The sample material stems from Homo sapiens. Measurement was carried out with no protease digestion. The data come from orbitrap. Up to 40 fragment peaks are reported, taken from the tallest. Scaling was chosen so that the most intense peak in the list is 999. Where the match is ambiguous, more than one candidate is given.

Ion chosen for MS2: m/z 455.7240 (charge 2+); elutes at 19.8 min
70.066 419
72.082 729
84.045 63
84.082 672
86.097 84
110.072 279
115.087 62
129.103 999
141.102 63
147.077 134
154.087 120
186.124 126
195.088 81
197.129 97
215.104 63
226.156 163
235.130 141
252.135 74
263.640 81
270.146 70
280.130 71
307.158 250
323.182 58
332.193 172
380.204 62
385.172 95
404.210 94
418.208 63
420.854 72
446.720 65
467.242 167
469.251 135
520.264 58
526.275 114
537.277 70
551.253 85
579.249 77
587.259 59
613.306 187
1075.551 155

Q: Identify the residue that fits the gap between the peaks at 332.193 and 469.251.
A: The two peaks differ by 137.058; this matches histidine (H), residue mass 137.059.

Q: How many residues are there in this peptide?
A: Peptide length = 10 residues.

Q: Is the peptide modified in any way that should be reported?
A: Yes, report cyclisation to pyroglutamate on the N-terminus.

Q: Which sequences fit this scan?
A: [Gln->pyro-Glu]-QSVSGHGKAG
Certainty: 0.99

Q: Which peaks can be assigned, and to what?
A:
* 72.082 = imm. V
* 84.045 = a1
* 84.082 = imm. K-17
* 110.072 = imm. H
* 147.077 = y2
* 186.124 = int. GK
* 195.088 = int. GH
* 235.130 = y5^2
* 263.640 = y6^2
* 270.146 = a3
* 280.130 = b3-18
* 307.158 = y7^2
* 323.182 = int. HGK
* 332.193 = y4
* 380.204 = int. GHGK
* 385.172 = b4
* 418.208 = b9^2
* 446.720 = precursor-18^2
* 469.251 = y5
* 526.275 = y6
* 579.249 = b6
* 613.306 = y7

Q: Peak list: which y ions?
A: y2, y4, y5, y6 and y7.